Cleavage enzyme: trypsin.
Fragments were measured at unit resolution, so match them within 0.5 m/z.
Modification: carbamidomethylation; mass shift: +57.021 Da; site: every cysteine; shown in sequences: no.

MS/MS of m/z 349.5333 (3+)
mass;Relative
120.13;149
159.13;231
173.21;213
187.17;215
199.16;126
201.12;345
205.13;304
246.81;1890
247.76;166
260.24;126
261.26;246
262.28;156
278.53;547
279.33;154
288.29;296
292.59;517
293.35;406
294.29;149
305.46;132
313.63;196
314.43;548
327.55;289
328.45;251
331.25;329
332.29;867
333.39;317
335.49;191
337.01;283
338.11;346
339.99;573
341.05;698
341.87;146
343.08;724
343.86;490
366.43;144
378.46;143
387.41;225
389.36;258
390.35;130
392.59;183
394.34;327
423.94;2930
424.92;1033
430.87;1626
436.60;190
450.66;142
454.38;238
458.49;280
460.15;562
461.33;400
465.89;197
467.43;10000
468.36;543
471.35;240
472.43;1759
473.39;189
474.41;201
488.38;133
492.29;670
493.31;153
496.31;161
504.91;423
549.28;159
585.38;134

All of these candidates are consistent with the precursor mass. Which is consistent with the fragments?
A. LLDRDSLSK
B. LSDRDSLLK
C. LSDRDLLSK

Selected: B, LSDRDSLLK.

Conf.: 0.99
Explained peaks: 467.43 = y8^2+, 423.94 = y7^2+, 472.43 = b4, 201.12 = b2, 173.21 = a2, 473.39 = b4 13C